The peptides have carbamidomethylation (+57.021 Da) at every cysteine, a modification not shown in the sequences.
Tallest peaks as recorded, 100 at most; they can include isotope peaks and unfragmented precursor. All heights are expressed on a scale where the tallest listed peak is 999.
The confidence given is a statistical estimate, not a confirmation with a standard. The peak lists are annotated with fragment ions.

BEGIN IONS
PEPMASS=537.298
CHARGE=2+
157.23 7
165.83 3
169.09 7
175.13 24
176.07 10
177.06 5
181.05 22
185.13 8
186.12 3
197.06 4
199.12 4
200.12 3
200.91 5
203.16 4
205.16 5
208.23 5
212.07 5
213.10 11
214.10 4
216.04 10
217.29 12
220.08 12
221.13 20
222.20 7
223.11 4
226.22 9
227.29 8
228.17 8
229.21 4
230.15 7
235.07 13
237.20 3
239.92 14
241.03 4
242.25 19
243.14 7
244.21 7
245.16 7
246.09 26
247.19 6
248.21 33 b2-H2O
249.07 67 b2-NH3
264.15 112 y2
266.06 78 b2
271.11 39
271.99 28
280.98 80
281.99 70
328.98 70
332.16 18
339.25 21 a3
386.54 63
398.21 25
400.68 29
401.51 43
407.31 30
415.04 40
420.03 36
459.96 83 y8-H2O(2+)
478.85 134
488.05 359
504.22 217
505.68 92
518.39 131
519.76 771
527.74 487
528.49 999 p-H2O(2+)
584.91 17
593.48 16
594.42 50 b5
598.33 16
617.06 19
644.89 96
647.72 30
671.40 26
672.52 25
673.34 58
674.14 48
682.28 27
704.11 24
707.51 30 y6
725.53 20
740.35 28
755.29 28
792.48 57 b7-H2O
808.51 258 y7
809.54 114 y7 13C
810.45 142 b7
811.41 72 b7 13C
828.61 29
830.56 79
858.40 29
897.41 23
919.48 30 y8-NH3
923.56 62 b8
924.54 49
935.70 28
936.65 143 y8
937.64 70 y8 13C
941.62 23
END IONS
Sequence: HQTNISELK[Label:2H(4)] (99%)
PTMs: a SILAC label on K9 | Formula: C45H72[2H]4N14O16 | Calculated monoisotopic mass: 1072.5815 Da | From protein: Band 4.1-like protein 3 (EPB41L3, Q9Y2J2) | Observed mass: 1072.581 Da | Order not fixed by the main ion series: N4-I5, S6-E7

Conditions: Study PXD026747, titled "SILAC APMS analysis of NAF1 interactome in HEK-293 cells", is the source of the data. Organism of origin: Homo sapiens. Proteins were digested with trypsin. Recorded on LTQ Orbitrap Elite. Fragment masses are of low resolution, good to about 0.5 m/z.